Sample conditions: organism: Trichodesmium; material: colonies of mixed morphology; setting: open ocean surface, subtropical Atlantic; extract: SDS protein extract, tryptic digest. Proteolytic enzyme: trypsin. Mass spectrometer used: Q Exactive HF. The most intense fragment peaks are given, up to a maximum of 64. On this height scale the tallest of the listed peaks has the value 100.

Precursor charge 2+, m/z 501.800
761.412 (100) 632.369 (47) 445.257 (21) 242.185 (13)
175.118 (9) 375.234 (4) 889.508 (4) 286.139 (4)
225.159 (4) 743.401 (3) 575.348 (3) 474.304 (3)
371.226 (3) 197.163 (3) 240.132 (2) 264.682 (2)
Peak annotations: 175.118 -> y(1) +R, 375.234 -> y(3) +SI, 575.348 -> y(5) +SI, 632.369 -> y(6) +G, 761.412 -> y(7) +E, 889.508 -> y(8) +K, 445.257 -> y(8)++, 242.185 -> b(2) +IK, 371.226 -> b(3) +E, 743.401 -> y(7)-H2O, 225.159 -> b(2)-NH3
Leading candidate: IKEGSISIR
Probability: 50%
Competing matches: KIEGSISIR, probability 25%; IKELDTKR, probability 10%
Precursor neutral mass: 1001.585 Da